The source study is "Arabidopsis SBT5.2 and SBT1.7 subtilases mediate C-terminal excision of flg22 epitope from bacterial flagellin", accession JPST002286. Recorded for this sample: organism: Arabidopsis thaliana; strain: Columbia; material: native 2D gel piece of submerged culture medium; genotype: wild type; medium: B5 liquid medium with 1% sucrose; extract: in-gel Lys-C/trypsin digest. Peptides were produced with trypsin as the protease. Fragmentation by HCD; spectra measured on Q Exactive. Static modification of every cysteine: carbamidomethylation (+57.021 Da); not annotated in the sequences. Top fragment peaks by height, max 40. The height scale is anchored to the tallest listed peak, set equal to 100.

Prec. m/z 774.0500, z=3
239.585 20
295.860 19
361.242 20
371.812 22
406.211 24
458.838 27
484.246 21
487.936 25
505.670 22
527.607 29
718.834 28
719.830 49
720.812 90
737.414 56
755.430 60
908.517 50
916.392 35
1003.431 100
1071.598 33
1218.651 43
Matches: {"VKLDQAGPVYFVSGTEGHCQK": "high, 90%"}
Precursor mass error: -1.5 ppm | Share of listed intensity explained: 34% | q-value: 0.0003 | Source protein: Early nodulin-like protein 15 (ENODL15, Q9SZ51) | Location: 99-119 | Neutral mass: 2319.128 Da | Stretches of unproven order: V1-V9, G14-K21
Ions assigned: y9 at 1003.431; b9 at 908.517; b11 at 1218.651; y8 at 916.392; b10 at 1071.598